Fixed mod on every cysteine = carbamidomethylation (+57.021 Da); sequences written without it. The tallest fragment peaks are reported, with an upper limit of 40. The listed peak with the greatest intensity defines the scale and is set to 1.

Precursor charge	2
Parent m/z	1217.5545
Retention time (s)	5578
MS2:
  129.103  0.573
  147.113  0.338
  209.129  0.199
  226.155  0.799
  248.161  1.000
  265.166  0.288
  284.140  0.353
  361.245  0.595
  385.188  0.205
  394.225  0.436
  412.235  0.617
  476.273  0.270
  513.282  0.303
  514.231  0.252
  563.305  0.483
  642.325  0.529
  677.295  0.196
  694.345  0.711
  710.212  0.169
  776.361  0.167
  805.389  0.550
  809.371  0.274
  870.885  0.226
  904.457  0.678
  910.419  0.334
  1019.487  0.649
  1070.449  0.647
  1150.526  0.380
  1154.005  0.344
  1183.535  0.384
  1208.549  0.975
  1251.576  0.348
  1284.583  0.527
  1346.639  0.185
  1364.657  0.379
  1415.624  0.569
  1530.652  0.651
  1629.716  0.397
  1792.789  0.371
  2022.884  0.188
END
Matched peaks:
248.16,y2
1208.55,precursor-H2O^2+
226.16,b2
694.35,y6
904.46,b7
1530.65,y13
1019.49,b8
1070.45,y9
412.24,b3
361.25,y3
129.10,y1-H2O
1415.62,y12
805.39,b6
642.33,b5
1284.58,y11
563.31,y5
394.23,b3-H2O
1629.72,y14
1183.54,y10
1150.53,b9
1364.66,b11
1792.79,y15
284.14,PW internal
1251.58,b10
147.11,y1
910.42,y8
513.28,b4
809.37,y7
476.27,y4
514.23,PWTE internal
870.89,b14^2+
385.19,PWT internal
209.13,b2-NH3
677.30,PWTEY internal
2022.88,y17
1346.64,b11-H2O
776.36,PWTEYV internal
Putative peptide: KPWTEYVDMTLCTDMSDITK
Confidence: 99%
Modifications: only the fixed ones | Monoisotopic mass: 2433.0902 Da | Bond coverage: 18 of 19 | Organism: Homo sapiens | Stretches of unproven order: K1-P2

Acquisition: Species sampled: Homo sapiens. Sample details: material: kidney tissue; method: LC-MS/MS, Q Exactive HF. The proteins had been digested by trypsin. Peptides were fragmented with HCD.